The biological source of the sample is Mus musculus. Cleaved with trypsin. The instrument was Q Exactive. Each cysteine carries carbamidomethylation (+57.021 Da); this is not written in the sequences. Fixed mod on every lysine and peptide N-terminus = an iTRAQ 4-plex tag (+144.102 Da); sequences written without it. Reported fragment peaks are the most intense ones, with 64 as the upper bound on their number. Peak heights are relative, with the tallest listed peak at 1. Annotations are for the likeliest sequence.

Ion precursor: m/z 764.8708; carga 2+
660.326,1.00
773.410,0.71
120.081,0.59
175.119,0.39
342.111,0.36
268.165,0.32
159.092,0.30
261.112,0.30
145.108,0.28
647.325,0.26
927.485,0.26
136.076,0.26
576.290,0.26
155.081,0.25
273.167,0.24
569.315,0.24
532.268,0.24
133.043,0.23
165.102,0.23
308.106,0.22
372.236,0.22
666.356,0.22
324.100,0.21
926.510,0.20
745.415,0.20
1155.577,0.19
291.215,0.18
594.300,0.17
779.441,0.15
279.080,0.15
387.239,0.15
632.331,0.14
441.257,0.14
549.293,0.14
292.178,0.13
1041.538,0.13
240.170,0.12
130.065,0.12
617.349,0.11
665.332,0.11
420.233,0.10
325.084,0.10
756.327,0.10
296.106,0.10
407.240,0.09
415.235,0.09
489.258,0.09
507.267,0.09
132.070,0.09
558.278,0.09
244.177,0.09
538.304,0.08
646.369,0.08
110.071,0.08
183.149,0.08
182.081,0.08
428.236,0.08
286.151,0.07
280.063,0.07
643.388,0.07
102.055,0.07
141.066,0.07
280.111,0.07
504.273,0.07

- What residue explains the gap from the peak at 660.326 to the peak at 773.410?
  A gap of 113.084 fits leucine or isoleucine (L/I), residue mass 113.084.

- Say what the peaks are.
    182.081 y1 +Y
  342.111 y2 +C
  273.167 b1 +Q
  372.236 b2 +V
  532.268 b3 +C
  660.326 b4 +Q
  773.410 b5 +L
  927.485 b7 +PG
  324.100 y2-H2O
  504.273 a3
  632.331 a4
  745.415 a5
  268.165 int LPG
  415.235 int PGLF
  120.081 imm F
  133.043 imm C(cam)
  136.076 imm Y
  145.108 cleaved tag

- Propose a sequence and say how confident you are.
  QVCQLPGLFCY, probability 99%

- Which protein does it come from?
  Mitochondrial carrier homolog 2 (Mtch2, Q791V5), residues 47 to 57.